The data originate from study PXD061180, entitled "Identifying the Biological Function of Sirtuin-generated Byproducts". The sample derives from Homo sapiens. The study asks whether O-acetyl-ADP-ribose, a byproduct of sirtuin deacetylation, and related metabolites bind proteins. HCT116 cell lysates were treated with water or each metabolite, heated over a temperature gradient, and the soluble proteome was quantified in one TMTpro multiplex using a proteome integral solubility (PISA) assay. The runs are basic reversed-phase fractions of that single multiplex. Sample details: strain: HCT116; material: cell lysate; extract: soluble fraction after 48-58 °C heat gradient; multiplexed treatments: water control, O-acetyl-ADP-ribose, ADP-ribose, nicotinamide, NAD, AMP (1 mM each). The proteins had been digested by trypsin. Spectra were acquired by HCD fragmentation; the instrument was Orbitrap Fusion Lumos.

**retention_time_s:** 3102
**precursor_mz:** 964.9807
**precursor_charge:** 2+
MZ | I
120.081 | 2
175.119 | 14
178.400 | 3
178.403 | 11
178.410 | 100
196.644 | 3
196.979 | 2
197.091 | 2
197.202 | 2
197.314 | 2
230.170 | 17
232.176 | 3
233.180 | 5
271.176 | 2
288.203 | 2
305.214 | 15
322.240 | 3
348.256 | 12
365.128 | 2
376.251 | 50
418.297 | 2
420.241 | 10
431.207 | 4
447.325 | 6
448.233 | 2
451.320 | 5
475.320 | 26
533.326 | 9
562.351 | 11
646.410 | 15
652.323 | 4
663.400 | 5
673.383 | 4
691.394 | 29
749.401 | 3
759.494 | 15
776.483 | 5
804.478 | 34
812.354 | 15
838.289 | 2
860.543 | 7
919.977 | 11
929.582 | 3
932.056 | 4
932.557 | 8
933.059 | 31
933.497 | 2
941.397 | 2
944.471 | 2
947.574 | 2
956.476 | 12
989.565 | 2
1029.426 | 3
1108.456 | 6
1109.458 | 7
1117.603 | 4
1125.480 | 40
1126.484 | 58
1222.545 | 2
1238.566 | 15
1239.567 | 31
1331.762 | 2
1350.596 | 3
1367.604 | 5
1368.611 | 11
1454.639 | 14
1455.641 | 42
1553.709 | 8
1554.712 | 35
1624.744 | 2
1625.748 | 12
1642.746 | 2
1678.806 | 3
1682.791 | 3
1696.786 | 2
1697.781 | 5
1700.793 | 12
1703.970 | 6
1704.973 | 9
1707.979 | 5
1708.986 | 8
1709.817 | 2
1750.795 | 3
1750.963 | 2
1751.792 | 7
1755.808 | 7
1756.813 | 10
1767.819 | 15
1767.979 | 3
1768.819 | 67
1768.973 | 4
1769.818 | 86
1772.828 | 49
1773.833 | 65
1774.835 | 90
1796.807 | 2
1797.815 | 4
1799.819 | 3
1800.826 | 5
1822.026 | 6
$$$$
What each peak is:
175.12: y1
288.20: y2
448.23: y3
652.32: y5
812.35: y6
941.40: y7
1125.48: y9
1238.57: y10
1367.60: y11
1454.64: y12
1553.71: y13
376.25: b1
475.32: b2
562.35: b3
691.39: b4
804.48: b5
1117.60: b8
271.18: y2-17
431.21: y3-17
1108.46: y9-17
673.38: b4-18
348.26: a1
447.33: a2
663.40: a4
776.48: a5
365.13: int. C(cam)GF
120.08: F immonium
305.21: whole tag
1109.46: y9-17 iso1
Suggested sequence: (tmtpro)-AVSELPSEC(cam)GFC(cam)LR
Confidence: confident, 99%
Chemical formula: C76[13C]7H134N20[15N]2O26S2 | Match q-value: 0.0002 | Source protein: Zinc finger TRAF-type-containing protein 1 (ZFTRAF1, P0DTL6) | Position in protein: 173-186 | Residues whose order the peaks leave open: P6-S7, G10-F11